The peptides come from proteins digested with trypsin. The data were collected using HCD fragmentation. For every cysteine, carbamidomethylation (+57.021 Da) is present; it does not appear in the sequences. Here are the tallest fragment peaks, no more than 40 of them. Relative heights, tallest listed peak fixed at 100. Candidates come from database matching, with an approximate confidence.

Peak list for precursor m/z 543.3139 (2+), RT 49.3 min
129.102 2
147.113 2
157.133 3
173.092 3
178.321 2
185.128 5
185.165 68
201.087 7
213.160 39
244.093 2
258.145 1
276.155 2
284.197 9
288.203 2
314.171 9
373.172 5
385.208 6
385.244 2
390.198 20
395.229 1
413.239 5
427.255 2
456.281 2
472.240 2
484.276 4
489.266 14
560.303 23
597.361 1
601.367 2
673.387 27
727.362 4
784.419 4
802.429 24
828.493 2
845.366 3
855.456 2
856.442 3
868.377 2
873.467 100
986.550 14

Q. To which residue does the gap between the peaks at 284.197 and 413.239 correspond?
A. A residue mass of 129.043, that of glutamate (E), matches the observed gap of 129.042.

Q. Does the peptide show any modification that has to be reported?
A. The answer is no.

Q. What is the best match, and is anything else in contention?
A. VLAELAVNEK
Assignment confidence: 0.99

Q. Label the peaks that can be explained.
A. 129.10 (y1-H2O), 147.11 (y1), 157.13 (internal LA-CO), 173.09 (internal AE-CO), 185.13 (internal LA), 185.17 (a2), 201.09 (internal AE), 213.16 (b2), 244.09 (internal NE), 258.15 (y2-H2O), 276.16 (y2), 284.20 (b3), 314.17 (internal LAE), 373.17 (y3-NH3), 385.21 (internal AELA), 385.24 (a4), 390.20 (y3), 395.23 (b4-H2O), 413.24 (b4), 427.26 (internal LAEL), 472.24 (y4-NH3), 489.27 (y4), 560.30 (y5), 597.36 (b6), 673.39 (y6), 784.42 (y7-H2O), 802.43 (y7), 855.46 (y8-H2O), 856.44 (y8-NH3), 873.47 (y8), 986.55 (y9)